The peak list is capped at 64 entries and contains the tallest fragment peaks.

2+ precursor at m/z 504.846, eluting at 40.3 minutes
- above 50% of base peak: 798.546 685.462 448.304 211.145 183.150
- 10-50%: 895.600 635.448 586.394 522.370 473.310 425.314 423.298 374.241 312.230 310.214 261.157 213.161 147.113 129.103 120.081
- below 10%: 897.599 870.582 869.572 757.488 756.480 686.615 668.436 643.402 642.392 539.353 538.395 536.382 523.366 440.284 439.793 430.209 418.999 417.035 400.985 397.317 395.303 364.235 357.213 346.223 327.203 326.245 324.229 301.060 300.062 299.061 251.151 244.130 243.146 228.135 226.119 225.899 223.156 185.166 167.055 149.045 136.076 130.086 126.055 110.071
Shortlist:
- LPIVLVLNK | 0.99
Chemical formula: C49H89N11O11
Matched intensity: 86%
Bonds covered: 8 of 8
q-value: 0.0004
Stretches of unproven order: none
Ion assignments:
129.103,y1-H2O
130.086,y1-NH3
147.113,y1
183.150,a2
185.166,internal IV-CO
211.145,b2
213.161,internal IV
228.135,internal LN
243.146,y2-H2O
244.130,y2-NH3
261.157,y2
310.214,internal PIV
312.230,internal VLV
324.229,b3
326.245,internal IVL
327.203,internal VLN
357.213,y3-NH3
374.241,y3
395.303,a4
423.298,b4
425.314,internal IVLV
439.793,y8-NH3++
440.284,internal LVLN
448.304,y8++
473.310,y4
522.370,internal PIVLV
536.382,b5
586.394,y5
635.448,b6
668.436,y6-NH3
685.462,y6
798.546,y7
895.600,y8

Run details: Cleavage enzyme: trypsin. The peptide ions were fragmented by HCD; the mass spectrometer was Q Exactive HF.